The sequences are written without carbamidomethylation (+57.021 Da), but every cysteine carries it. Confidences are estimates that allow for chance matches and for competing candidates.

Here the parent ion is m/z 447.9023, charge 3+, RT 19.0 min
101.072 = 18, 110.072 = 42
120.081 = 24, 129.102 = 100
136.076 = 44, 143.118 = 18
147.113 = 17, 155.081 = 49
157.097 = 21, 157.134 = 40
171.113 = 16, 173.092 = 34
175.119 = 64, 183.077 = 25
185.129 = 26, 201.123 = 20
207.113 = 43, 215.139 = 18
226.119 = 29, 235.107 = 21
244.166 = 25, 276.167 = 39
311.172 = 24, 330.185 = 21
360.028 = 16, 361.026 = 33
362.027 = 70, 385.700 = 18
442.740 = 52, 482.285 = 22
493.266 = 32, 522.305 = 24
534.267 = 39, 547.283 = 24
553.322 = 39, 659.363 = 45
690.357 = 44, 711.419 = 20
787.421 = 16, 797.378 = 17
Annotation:
101.072: Q immonium
110.072: H immonium
120.081: F immonium
173.092: a2
175.119: y1
183.077: b2-H2O
276.167: y2
330.185: y5^2
385.700: y6-NH3^2
442.740: y7^2
493.266: y8^2
522.305: y4
659.363: y5
787.421: y6
Assignment: EAGVTPQHFVTR - very high
Monoisotopic mass: 1340.6837 Da
Precursor error: +1.0 ppm
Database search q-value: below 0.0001
Protein match: M18 family aminopeptidase (MXAN_2382, Q1D9S1)
Precursor neutral mass: 1340.685 Da
Residues the ladder does not order: E1-V4, F9-V10

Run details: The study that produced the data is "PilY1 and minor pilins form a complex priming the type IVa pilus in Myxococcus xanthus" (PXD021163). Sample organism: Myxococcus xanthus DK 1622. Sample conditions: strain: DK1622 derivative. Protein cleavage by trypsin. Measured on Q Exactive.